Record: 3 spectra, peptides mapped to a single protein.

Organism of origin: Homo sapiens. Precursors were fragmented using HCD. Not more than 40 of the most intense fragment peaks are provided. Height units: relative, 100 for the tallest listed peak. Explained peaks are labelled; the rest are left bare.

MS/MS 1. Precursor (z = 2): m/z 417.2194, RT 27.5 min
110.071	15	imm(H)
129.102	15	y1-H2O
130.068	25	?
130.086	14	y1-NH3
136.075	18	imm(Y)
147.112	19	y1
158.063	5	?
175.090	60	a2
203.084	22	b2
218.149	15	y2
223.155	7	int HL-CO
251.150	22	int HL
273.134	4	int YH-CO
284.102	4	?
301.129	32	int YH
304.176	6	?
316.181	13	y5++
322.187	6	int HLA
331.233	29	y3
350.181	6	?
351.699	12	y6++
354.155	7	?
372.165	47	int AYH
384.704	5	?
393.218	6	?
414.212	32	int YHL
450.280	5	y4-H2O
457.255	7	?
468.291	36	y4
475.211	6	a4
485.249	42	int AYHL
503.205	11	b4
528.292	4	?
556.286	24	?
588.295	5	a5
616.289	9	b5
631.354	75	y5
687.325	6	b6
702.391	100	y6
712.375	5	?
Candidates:
1. MAYHLAK (99%)

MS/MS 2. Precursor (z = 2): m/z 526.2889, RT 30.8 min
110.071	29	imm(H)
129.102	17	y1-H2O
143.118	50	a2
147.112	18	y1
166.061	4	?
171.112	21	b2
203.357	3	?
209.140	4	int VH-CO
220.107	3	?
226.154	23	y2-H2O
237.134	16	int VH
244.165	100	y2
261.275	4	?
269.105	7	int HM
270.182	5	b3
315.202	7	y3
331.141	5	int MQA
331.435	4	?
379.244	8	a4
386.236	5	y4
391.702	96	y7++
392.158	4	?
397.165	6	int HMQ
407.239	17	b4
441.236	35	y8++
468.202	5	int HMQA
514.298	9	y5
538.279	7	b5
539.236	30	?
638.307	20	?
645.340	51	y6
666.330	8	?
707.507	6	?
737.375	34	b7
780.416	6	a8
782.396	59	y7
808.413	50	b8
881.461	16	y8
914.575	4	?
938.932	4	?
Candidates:
1. GIVHMQAAPK (99%)

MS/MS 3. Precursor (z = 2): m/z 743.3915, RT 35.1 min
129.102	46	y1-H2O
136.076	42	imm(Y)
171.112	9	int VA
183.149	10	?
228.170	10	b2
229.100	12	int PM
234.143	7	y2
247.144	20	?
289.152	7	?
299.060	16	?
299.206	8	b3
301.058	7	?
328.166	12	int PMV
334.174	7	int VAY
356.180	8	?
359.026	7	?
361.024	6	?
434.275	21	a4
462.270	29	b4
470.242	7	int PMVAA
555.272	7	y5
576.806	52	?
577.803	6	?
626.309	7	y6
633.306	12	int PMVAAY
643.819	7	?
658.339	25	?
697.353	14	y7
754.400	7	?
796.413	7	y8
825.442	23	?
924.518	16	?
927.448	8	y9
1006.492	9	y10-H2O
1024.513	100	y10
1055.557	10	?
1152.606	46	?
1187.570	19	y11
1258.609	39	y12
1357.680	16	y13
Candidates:
1. KVAYPMVAAYSASK (99%)

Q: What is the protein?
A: 11-beta-hydroxysteroid dehydrogenase 1 (HSD11B1, P28845).

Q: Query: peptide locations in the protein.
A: MAYHLAK (50-56), KVAYPMVAAYSASK (174-187), GIVHMQAAPK (229-238).

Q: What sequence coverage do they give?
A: In residues: 31 of 292, or 11%.